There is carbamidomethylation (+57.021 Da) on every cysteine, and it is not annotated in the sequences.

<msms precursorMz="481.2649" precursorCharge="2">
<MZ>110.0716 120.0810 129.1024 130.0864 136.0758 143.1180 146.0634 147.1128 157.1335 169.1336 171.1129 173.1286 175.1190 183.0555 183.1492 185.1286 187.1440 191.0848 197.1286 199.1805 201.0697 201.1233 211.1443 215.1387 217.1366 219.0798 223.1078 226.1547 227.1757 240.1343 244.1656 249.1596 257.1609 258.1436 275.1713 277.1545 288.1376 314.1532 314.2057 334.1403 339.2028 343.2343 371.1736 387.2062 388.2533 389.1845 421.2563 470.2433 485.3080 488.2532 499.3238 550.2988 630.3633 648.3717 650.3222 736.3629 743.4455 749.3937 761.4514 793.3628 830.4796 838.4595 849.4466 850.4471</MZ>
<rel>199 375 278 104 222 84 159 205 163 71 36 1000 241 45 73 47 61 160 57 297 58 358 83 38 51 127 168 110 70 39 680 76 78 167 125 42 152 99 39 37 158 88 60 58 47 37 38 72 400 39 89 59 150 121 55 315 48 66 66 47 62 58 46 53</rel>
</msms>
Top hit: MSIMGVVPK
Assignment confidence: 99%
Modified residues: none; Monoisotopic mass: 960.5136 Da; Cleavages seen: 7 of 8; Precursor neutral mass: 960.515 Da; Stretches of unproven order: G5-V6
Marked peaks: y1-H2O+ (129.10); y1-NH3+ (130.09); y1+ (147.11); a2+ (191.08); b2-H2O+ (201.07); b2+ (219.08); y2-H2O+ (226.15); y2+ (244.17); internal MGV (288.14); b3-H2O+ (314.15); y3+ (343.23); internal MGVV (387.21); internal SIMG (389.18); y5+ (499.32); y6+ (630.36); y7+ (743.45); y8+ (830.48)

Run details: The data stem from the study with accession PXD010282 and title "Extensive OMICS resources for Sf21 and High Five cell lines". Organisms in this study: Spodoptera frugiperda and Trichoplusia ni. Sample details: strain: Sf21; material: cells; extract: tryptic peptides, high pH reversed-phase prefractionated; method: MaxQuant Andromeda peak list, HCD FTMS. Protein digestion was performed with trypsin. Processing: isotope clusters collapsed and converted to charge 1; other peaks left as measured.